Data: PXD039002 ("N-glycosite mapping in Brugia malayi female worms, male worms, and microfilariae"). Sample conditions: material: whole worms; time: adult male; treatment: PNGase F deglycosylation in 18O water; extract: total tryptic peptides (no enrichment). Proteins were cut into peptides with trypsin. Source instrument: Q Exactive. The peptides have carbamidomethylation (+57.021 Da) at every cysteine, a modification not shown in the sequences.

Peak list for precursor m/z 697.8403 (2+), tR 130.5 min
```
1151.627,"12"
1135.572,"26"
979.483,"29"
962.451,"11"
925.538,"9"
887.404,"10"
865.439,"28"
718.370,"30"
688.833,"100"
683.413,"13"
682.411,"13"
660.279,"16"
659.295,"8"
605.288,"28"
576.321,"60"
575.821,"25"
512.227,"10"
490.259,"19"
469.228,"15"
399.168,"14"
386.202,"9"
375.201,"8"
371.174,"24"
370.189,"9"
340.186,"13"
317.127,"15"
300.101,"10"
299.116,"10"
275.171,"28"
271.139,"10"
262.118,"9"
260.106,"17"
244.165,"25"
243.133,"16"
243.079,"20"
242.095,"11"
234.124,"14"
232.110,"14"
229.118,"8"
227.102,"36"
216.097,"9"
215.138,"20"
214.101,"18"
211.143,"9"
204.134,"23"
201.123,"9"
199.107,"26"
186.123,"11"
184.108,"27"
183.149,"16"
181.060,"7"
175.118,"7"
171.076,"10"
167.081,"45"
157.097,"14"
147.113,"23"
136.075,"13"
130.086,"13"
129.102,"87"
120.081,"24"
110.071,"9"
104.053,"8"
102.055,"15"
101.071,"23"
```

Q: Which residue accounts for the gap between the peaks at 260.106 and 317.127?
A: With a residue mass of 57.021, glycine (G) matches the gap of 57.021.

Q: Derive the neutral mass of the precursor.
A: 1393.666 Da, found by subtracting 1.00728 from the m/z and multiplying the difference by 2.

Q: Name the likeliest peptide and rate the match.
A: QMGVNFLDSQAGK - 99%

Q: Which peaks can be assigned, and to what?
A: precursor-H2O²⁺ (688.83), y1-H2O (129.10), y7 (718.37), y9 (979.48), y8 (865.44), y3 (275.17), y6 (605.29), y11 (1135.57), imm F (120.08), y1 (147.11), a1 (101.07), y2 (204.13), b2-NH3 (243.08), y5 (490.26), b2 (260.11), b6-NH3 (660.28), b3 (317.13), internal NF-CO (234.12), b4-NH3 (399.17), internal GV (157.10), a2 (232.11), y1-NH3 (130.09), y9-NH3 (962.45), y2-H2O (186.12), b2-H2O (242.10), b3-NH3 (300.10), b3-H2O (299.12), b8-H2O (887.40), b5-H2O (512.23), internal GVN (271.14), internal LD-CO (201.12), internal NF (262.12), internal SQ (216.10), y4-NH3 (386.20), b6-H2O (659.30), internal LD (229.12), internal NFL (375.20), imm M (104.05)

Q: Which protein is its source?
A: Uncharacterized protein (Bma-clik-1, A0A7I4NMH9), residues 328 to 340.

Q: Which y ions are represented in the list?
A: y1, y2, y3, y5, y6, y7, y8, y9 and y11.

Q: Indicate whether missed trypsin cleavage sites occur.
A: None were missed.

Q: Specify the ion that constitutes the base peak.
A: Assignment for m/z 688.833: precursor-H2O²⁺, i.e. the whole peptide after loss of water.